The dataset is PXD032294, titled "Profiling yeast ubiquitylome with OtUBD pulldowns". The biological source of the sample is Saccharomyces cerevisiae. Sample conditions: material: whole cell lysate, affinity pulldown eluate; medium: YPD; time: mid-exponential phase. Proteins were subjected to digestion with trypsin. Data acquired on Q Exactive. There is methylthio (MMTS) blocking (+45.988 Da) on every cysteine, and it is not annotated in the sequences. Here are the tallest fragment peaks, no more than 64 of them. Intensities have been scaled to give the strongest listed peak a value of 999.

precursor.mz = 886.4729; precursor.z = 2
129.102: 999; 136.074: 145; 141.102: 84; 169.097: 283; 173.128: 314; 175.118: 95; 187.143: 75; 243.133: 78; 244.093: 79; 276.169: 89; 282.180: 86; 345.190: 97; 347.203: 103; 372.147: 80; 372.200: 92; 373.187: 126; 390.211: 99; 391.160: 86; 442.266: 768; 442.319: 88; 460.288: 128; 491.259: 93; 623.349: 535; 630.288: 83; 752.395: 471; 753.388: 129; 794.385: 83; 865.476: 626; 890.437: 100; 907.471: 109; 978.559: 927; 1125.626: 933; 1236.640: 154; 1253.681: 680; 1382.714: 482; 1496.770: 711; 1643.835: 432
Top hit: KFNEQFLIEYLTAR
Assignment confidence: 99%
PTMs: none
Calculated mass: 1770.9305 Da
Bond coverage: 12 of 13
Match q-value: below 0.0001
Taxon: Saccharomyces cerevisiae
Stretches of unproven order: T12-A13
Explained peaks:
136.074 → imm. Y
175.118 → y(1)
243.133 → internal IE
244.093 → internal NE
276.169 → b(2)
347.203 → y(3)
372.147 → internal NEQ
372.200 → b(3)-H2O
373.187 → b(3)-NH3
390.211 → b(3)
391.160 → internal FNE
460.288 → y(4)
623.349 → y(5)
630.288 → b(5)-NH3
752.395 → y(6)
794.385 → b(6)
865.476 → y(7)
890.437 → b(7)-NH3
907.471 → b(7)
978.559 → y(8)
1125.626 → y(9)
1236.640 → y(10)-NH3
1253.681 → y(10)
1382.714 → y(11)
1496.770 → y(12)
1643.835 → y(13)